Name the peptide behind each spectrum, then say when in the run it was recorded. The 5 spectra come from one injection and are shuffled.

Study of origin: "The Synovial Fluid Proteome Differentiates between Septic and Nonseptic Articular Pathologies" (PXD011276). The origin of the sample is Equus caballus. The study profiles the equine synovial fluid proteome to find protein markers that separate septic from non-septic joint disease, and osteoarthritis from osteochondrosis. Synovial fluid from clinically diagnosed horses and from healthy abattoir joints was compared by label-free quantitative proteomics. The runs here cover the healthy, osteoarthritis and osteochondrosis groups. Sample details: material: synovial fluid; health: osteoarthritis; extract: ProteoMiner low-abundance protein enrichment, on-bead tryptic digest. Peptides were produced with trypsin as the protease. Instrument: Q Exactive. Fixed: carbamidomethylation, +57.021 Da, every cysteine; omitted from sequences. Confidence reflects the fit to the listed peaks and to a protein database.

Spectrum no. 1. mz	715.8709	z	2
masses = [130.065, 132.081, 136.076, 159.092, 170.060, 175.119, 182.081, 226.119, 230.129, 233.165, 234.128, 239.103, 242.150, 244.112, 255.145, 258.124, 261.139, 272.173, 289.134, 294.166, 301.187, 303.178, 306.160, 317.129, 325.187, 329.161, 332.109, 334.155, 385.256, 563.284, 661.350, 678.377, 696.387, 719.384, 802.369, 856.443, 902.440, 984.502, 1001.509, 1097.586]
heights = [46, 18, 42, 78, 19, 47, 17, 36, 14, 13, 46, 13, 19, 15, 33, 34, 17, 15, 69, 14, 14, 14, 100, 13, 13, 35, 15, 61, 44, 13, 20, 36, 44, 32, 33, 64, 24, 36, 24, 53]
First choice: WFLQHRPQVGY
Probability correct: 0.99
Explained peaks: 306.160 = a2 | 159.092 = W immonium | 856.443 = y7 | 334.155 = b2 | 1097.586 = y9 | 136.076 = Y immonium | 984.502 = y8 | 719.384 = y6 | 182.081 = y1 | 563.284 = y5 | 239.103 = y2 | 325.187 = internal PQV
Elution time: 38.2 minutes

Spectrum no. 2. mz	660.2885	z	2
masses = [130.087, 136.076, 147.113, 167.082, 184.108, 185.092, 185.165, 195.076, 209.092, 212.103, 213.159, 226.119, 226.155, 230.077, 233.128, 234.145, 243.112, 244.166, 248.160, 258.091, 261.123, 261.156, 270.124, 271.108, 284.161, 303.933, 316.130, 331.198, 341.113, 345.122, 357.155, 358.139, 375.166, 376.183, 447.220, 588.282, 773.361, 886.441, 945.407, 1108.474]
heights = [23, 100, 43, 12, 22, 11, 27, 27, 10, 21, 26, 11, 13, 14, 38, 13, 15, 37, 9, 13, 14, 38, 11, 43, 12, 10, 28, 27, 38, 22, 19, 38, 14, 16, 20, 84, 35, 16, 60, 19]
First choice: NPYGN(deam)NAPCSPK
Probability correct: 0.95
Explained peaks: 136.076 = Y immonium | 588.282 = y5 | 945.407 = y9 | 147.113 = y1 | 358.139 = b3-17 | 233.128 = internal PY-28 | 244.166 = y2 | 773.361 = y7 | 331.198 = y3 | 195.076 = b2-17 | 130.087 = y1-17 | 184.108 = a2 | 345.122 = internal PCS | 212.103 = b2 | 357.155 = b3-18 | 1108.474 = y10 | 261.123 = internal PY | 375.166 = b3 | 230.077 = internal N(deam)N | 258.091 = internal PC | 226.155 = y2-18 | 167.082 = internal SP-18 | 185.092 = internal SP
Elution time: 21.4 minutes

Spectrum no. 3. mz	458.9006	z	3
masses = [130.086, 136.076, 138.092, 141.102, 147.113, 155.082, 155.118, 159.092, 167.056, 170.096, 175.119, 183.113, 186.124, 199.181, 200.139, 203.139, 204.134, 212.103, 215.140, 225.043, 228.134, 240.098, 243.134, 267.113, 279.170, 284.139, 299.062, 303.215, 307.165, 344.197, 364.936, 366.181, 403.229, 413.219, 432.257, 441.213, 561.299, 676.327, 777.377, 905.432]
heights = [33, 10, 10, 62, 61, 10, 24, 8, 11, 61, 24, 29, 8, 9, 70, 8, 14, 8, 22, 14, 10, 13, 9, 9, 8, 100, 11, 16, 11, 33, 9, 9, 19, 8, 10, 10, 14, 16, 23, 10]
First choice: NLIEQTN(deam)EERK
Probability correct: 0.99
Explained peaks: 200.139 = a2 | 147.113 = y1 | 130.086 = y1-17 | 777.377 = y6 | 676.327 = y5 | 303.215 = y2 | 561.299 = y4 | 228.134 = b2 | 905.432 = y7 | 432.257 = y3
Elution time: 21.5 minutes

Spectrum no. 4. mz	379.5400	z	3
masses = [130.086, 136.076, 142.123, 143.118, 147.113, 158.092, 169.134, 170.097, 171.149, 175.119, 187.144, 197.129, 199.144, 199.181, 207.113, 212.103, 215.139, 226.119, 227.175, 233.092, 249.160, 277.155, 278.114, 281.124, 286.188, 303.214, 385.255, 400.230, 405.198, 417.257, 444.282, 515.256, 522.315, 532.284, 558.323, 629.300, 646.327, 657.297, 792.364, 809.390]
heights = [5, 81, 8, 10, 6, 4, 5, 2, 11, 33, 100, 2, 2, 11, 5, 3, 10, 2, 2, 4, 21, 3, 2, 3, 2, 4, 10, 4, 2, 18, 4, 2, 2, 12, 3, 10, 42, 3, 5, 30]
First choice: TLIYNN(deam)NKR
Probability correct: 0.99
Explained peaks: 187.144 = a2 | 136.076 = Y immonium | 646.327 = y5 | 175.119 = y1 | 809.390 = y6 | 249.160 = internal IY-28 | 417.257 = y3 | 532.284 = y4 | 199.181 = internal LI-28 | 215.139 = b2 | 629.300 = y5-17 | 792.364 = y6-17 | 400.230 = y3-17 | 303.214 = y2 | 158.092 = y1-17 | 277.155 = internal IY | 227.175 = internal LI | 515.256 = y4-17 | 197.129 = b2-18 | 278.114 = internal YN | 405.198 = y6^2 | 286.188 = y2-17
Elution time: 19.2 minutes

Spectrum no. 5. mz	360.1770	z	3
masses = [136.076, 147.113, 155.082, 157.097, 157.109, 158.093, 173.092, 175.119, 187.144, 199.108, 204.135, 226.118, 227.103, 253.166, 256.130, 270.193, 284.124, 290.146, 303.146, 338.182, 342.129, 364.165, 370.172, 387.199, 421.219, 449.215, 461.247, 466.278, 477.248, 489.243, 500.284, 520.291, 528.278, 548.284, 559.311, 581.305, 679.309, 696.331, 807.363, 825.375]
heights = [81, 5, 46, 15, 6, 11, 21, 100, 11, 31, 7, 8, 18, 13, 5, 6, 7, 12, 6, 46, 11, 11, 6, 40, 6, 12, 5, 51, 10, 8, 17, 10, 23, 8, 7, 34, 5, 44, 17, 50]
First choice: VGPEN(deam)DKYR
Probability correct: 0.99
Explained peaks: 175.119 = y1 | 136.076 = Y immonium | 466.278 = y3 | 825.375 = y6 | 155.082 = internal GP | 338.182 = y2 | 696.331 = y5 | 581.305 = y4 | 199.108 = internal PE-28 | 227.103 = internal PE | 807.363 = y6-18 | 157.097 = b2 | 158.093 = y1-17 | 342.129 = internal PEN(deam) | 284.124 = internal GPE | 157.109 = y1-18 | 679.309 = y5-17
Elution time: 17.2 minutes